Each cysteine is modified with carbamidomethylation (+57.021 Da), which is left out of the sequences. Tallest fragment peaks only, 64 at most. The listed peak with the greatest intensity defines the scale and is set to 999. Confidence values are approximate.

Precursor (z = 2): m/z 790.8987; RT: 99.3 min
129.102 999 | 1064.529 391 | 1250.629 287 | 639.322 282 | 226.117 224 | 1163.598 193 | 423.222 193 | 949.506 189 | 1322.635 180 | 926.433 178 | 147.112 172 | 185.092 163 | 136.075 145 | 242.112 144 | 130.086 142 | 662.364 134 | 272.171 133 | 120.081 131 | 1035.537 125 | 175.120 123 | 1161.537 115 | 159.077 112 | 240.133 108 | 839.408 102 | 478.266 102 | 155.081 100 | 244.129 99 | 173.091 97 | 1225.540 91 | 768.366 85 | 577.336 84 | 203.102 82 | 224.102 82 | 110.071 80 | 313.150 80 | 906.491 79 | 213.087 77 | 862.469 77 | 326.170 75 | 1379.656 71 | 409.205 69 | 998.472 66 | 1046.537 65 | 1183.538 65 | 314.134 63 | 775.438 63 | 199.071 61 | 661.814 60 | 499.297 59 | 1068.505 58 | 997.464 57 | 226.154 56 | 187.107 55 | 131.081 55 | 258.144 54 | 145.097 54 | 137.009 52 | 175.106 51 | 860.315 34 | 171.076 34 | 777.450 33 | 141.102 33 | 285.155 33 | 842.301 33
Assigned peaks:
| m/z | ion |
|---|---|
| 175.120 | y1 |
| 272.171 | y2 |
| 499.297 | y4 |
| 662.364 | y5 |
| 775.438 | y6 |
| 862.469 | y7 |
| 949.506 | y8 |
| 1064.529 | y9 |
| 1163.598 | y10 |
| 1250.629 | y11 |
| 173.091 | b2 |
| 423.222 | y7-NH3^2 |
| 1046.537 | y9-H2O |
| 155.081 | b2-H2O |
| 242.112 | b3-H2O |
| 313.150 | b4-H2O |
| 145.097 | a2 |
| 240.133 | int. ASV-H2O |
| 258.144 | int. ASV |
| 136.075 | immonium Y |
Peptide call: ATSASVDSSLYNLPR, probability 99%
Modified residues: none | Chemical formula: C67H109N19O25 | Error: -0.9 ppm | Matched intensity: 35% | Backbone bonds with an ion: 11 of 14 | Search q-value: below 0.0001 | Neutral mass: 1579.783 Da | Order taken from the database: A1-T2, S3-A4, N12-L13

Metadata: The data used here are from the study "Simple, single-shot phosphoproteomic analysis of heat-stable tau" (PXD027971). Organisms in this study: Macaca mulatta and Rattus norvegicus. Conditions of this sample: material: dorsolateral prefrontal cortex; time: 28.6 years of age; age group: aged; extract: heat-stable fraction, total lysate (unenriched). The digestion used trypsin. Instrument of acquisition: Q Exactive.